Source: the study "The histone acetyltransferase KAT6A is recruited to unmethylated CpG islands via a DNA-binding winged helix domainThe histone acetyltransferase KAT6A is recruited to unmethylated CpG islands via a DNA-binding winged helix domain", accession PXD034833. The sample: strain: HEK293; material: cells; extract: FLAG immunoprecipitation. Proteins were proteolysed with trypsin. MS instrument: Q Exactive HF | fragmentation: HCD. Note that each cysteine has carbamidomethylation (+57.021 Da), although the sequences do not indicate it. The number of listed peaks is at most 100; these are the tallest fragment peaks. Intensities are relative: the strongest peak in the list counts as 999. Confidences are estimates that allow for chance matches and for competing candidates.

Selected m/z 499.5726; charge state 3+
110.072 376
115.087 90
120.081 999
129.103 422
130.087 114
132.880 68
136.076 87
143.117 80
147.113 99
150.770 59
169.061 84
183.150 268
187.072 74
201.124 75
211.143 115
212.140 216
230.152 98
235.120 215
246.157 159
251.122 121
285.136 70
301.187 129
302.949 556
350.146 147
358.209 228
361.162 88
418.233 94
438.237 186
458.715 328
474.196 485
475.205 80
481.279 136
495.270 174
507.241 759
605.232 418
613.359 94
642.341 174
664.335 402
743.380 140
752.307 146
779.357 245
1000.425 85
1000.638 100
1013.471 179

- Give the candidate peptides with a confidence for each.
  EGSPIPHDPEFGSK (prob. 0.99)

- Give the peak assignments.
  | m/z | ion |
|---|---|
| 147.113 | y1 |
| 438.237 | y4 |
| 664.335 | y6 |
| 779.357 | y7 |
| 458.715 | y8 2+ |
| 1013.471 | y9 |
| 507.241 | y9 2+ |
| 187.072 | b2 |
| 129.103 | y1-H2O |
| 130.087 | y1-NH3 |
| 169.061 | b2-H2O |
| 183.150 | internal-PI-CO |
| 211.143 | internal-PI |
| 235.120 | internal-PH |
| 350.146 | internal-PHD |
| 110.072 | imm(H) |
| 120.081 | imm(F) |